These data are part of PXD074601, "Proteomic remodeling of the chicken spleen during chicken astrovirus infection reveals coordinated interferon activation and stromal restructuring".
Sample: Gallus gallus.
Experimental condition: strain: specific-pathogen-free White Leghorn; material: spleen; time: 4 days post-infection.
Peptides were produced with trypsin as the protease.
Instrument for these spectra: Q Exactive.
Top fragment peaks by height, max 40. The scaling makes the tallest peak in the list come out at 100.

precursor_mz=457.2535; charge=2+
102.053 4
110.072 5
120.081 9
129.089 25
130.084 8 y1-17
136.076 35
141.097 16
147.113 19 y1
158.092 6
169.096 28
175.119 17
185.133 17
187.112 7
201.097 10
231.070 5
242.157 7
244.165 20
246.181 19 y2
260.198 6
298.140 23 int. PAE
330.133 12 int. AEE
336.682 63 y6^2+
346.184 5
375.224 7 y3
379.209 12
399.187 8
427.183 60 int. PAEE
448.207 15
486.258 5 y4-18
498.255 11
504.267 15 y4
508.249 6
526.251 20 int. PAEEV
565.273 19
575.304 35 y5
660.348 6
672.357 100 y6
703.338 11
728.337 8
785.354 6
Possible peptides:
1) AGIPAEEVK: 99%
PTMs: none; Molecular formula: C40H68N10O14; Calculated monoisotopic mass: 912.4916 Da; Bonds covered: 6 of 8; Source protein: acetyl-CoA C-acetyltransferase (ACAT1, A0A8V0XE68); Location: 73-81; Observed mass: 912.492 Da
Likely interfering peptide: QGYGEGFR/2 at m/z 457.21, with 175.119 (y1), 379.209 (y3), 508.249 (y4), 565.273 (y5), 728.337 (y6), 785.354 (y7)